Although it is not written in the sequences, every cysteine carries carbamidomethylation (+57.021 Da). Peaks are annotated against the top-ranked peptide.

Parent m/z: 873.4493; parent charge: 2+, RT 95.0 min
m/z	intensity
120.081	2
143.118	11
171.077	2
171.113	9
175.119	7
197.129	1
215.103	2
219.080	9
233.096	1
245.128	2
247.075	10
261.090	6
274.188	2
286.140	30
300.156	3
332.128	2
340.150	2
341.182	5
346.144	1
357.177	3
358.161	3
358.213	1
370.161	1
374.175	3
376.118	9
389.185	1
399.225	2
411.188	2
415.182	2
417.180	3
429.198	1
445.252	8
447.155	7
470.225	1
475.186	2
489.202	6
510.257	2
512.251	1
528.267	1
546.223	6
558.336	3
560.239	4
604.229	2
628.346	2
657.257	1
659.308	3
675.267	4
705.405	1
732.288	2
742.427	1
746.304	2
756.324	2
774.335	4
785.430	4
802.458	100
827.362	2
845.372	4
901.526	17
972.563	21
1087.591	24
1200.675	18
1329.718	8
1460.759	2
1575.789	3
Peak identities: 802.46: y7; 286.14: b3; 1087.59: y10; 972.56: y9; 1200.68: y11; 901.53: y8; 143.12: a2; 247.08: DM internal; 376.12: DME internal; 171.11: b2; 219.08: DM-28 internal; 445.25: y4; 1329.72: y12; 175.12: y1; 261.09: ME internal; 546.22: b5; 489.20: DMEL internal; 845.37: b8; 785.43: y7-17; 774.34: b7; 558.34: y5; 659.31: b6; 417.18: b4; 300.16: LDA internal; 374.18: MEL internal; 1575.79: y14; 358.16: ELD internal; 215.10: VD internal; 756.32: b7-18; 245.13: PF internal; 120.08: imm(F); 340.15: ELD-18 internal; 475.19: VDME internal; 827.36: b8-18; 1460.76: y13; 628.35: PFLGNV internal; 399.23: LDAV internal; 274.19: y2; 429.20: ELDA internal; 358.21: PFL internal; 233.10: ME-28 internal; 389.19: a4; 346.14: VDM internal; 705.41: y6; 197.13: VP internal
Proposed peptide: AVDMELDAVPFLGNVR
Chance of being right: 0.99
Theoretical neutral mass: 1744.8818 Da
Precursor error: +1.3 ppm
Matched intensity: 89%
Bonds covered: 13 of 15
Observed mass: 1744.884 Da
Order not shown by the fragments: A1-V2, G13-N14

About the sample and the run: Enzyme: trypsin. For these measurements the instrument was Q Exactive.